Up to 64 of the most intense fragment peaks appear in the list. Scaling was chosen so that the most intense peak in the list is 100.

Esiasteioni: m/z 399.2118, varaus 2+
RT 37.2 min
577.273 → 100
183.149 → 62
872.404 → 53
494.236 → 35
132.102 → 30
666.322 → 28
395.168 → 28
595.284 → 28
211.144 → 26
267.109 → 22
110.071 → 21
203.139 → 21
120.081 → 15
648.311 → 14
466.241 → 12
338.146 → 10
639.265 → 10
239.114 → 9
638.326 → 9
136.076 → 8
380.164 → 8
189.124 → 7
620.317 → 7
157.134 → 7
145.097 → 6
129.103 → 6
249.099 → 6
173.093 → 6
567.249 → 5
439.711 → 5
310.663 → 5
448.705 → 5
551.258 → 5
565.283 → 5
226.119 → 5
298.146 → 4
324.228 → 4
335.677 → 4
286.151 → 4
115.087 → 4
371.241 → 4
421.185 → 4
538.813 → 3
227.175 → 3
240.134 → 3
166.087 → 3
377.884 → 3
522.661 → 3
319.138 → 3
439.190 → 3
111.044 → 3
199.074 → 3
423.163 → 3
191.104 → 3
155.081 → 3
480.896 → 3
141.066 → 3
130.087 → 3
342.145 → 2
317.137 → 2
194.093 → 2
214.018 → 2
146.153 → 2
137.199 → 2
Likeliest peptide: HEAGVTAL
Estimated confidence: 98%
Molecular formula: C34H56N10O12 | Error: +1.4 ppm | Intensity explained: 55% | Backbone bonds with an ion: 6 of 7 | Organism: Homo sapiens | Residues the ladder does not order: H1-E2
Peaks accounted for: 577.273 [b6-H2O]; 494.236 [b5]; 132.102 [y1]; 666.322 [b7]; 395.168 [b4]; 595.284 [b6]; 267.109 [b2]; 110.071 [Imm-H]; 203.139 [y2]; 648.311 [b7-H2O]; 466.241 [a5]; 338.146 [b3]; 239.114 [a2]; 638.326 [a7]; 145.097 [internal-TA-CO]; 249.099 [b2-H2O]; 173.093 [internal-TA]; 298.146 [b6²⁺]; 155.081 [internal-TA-H2O]

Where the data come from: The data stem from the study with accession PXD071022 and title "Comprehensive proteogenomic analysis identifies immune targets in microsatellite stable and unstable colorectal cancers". Biological source: Homo sapiens. Sample details: material: primary tumor tissue (large intestine); clinical group: colorectal adenocarcinoma; extract: HLA class I peptides (W6/32 immunoprecipitation). Which protease was used? None; the peptides were measured undigested. Instrument used: Orbitrap Ascend.